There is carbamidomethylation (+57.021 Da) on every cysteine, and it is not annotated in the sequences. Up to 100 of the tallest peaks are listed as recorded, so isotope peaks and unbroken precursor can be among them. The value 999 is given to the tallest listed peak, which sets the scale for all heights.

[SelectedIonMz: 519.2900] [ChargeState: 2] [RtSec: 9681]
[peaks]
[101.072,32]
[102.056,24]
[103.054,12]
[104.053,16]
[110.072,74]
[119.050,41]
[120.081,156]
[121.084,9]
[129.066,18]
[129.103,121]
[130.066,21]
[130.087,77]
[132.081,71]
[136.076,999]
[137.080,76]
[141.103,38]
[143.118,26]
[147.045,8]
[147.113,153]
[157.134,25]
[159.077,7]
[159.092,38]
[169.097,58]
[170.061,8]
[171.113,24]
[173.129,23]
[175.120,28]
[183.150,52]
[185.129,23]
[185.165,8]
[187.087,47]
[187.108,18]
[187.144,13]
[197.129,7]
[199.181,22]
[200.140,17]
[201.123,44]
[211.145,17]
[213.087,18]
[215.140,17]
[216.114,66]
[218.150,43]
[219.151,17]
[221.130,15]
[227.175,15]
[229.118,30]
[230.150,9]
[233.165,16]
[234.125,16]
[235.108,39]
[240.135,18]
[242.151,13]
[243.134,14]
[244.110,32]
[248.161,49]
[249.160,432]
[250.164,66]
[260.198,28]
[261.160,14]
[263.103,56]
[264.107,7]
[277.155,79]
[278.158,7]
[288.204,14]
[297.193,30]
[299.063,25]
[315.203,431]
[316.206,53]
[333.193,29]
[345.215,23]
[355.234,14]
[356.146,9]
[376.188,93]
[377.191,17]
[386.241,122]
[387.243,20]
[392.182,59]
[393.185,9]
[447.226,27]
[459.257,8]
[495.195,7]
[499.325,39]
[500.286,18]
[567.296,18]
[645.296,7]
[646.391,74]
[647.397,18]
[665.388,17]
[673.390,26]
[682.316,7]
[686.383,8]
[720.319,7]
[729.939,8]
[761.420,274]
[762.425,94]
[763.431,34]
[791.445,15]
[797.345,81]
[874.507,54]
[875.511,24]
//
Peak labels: {"120.081": "F immonium", "121.084": "F immonium isotope", "129.103": "y1-H2O", "130.087": "y1-NH3", "136.076": "Y immonium", "137.080": "Y immonium isotope", "141.103": "int. AP-CO", "147.113": "y1", "157.134": "int. LA-CO", "169.097": "int. AP", "185.129": "int. LA", "200.140": "y2-H2O", "201.123": "y2-NH3", "218.150": "y2", "229.118": "int. LD", "233.165": "int. FL-CO", "235.108": "int. DF-CO", "240.135": "int. APA", "249.160": "a2", "250.164": "a2 isotope", "261.160": "int. FL", "263.103": "int. DF", "264.107": "int. DF isotope", "277.155": "b2", "278.158": "b2 isotope", "297.193": "y3-H2O", "315.203": "y3", "316.206": "y3 isotope", "376.188": "int. LDF", "377.191": "int. LDF isotope", "386.241": "y4", "387.243": "y4 isotope", "392.182": "b3", "393.185": "b3 isotope", "447.226": "int. DFLA", "499.325": "y5", "646.391": "y6", "647.397": "y6 isotope", "761.420": "y7", "762.425": "y7 isotope", "763.431": "y7 2nd isotope", "874.507": "y8", "875.511": "y8 isotope"}
Hits:
* YLDFLAPAK (confidence 90%)
Modified residues: none | Elemental formula: C51H76N10O13 | Theoretical neutral mass: 1036.5593 Da | Matched intensity: 76% | Neutral mass: 1036.565 Da

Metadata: This sample is of Homo sapiens origin. Conditions of this sample: material: cells; extract: HLA class I bound peptides (immunoprecipitation); fraction: SCX fraction 2. Fragmentation method: HCD.